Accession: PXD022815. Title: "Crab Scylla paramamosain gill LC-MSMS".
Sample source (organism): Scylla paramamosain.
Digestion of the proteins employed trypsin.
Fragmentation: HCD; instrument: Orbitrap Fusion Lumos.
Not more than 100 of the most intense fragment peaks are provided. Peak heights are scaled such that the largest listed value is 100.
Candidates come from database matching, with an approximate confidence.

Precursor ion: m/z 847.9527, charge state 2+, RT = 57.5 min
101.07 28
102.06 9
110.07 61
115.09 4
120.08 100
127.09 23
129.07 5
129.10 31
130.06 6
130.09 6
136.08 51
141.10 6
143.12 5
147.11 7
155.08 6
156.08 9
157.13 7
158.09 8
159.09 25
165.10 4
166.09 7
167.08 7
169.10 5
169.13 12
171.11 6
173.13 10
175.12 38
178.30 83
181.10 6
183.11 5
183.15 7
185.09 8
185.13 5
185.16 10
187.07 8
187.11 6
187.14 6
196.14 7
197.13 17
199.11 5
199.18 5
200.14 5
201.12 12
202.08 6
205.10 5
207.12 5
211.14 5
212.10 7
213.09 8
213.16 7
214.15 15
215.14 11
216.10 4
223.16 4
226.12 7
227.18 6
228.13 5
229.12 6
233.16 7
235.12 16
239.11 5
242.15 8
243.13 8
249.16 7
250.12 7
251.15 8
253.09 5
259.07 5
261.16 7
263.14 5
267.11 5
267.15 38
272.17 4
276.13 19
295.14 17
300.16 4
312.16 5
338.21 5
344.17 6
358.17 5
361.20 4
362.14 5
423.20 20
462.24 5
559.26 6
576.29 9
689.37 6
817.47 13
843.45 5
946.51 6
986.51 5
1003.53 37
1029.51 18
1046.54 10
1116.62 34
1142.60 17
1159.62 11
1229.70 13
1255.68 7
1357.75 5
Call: not identified